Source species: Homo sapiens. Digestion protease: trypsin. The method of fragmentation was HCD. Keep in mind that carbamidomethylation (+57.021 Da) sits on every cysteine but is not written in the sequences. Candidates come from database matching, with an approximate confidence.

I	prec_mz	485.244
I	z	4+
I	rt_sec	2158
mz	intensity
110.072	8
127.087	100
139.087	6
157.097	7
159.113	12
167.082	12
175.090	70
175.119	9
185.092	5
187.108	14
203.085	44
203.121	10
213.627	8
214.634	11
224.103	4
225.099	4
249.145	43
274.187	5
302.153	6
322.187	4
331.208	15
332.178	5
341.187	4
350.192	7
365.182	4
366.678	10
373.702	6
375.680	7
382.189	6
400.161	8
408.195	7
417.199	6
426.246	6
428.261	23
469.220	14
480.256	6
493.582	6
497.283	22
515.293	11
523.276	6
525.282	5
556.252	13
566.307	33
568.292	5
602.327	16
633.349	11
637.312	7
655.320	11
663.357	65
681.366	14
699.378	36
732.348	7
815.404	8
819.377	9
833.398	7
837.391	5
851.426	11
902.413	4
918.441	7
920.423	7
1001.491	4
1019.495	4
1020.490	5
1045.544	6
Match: AMVSPFHSPPSTPSSPGVR
Posterior probability: 99%
Modified residues: none | Chemical formula: C85H132N24O26S | Matched intensity: 42% | Taxon: Homo sapiens | Measured neutral mass: 1936.947 Da | Residues the ladder does not order: A1-M2, S4-T12
Matched peaks:
H immonium	110.072
a2	175.090
y1	175.119
b2	203.085
y4++	214.634
y5-H2O++	249.145
y2	274.187
b3	302.153
y3	331.208
y7-H2O++	341.187
y7++	350.192
int. PFH	382.189
y4	428.261
int. SPFH	469.220
y5-H2O	497.283
y5	515.293
y6	602.327
y7-H2O	681.366
y7	699.378